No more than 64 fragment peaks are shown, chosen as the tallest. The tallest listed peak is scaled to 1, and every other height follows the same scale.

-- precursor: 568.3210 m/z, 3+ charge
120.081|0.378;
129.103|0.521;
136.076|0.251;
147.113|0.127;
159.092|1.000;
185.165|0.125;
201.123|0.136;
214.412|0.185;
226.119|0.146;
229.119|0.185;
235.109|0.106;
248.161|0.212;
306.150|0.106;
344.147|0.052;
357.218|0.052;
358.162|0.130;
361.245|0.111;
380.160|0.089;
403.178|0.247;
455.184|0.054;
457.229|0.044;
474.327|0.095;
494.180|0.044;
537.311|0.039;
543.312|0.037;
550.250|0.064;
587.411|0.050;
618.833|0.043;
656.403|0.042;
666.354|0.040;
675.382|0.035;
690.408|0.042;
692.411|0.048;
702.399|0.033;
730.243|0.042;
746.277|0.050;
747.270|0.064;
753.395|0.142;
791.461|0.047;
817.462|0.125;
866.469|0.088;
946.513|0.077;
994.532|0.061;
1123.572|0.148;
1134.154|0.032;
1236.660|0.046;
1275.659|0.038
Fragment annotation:
  147.113 y1+ +K
  248.161 y2+ +T
  361.245 y3+ +I
  474.327 y4+ +L
  587.411 y5+ +L
  817.462 y7+ +DD
  946.513 y8+ +E
  1275.659 y11+ +DLT
  702.399 y12++ +K
  543.312 b5+
  656.403 b6+ +L
  129.103 y1-H2O+
  550.250 b10-NH3++
Proposed peptides:
* VSIKDLTEDDLLITK, probability 0.99
Mods: none; Bond coverage: 11 of 14; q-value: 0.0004

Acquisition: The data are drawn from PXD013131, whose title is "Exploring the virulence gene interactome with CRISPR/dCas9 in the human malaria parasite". Material from Plasmodium falciparum 3D7 was analysed. Peptides were generated by digestion with trypsin. Peptides were fragmented with HCD and the spectra were recorded on Q Exactive HF-X.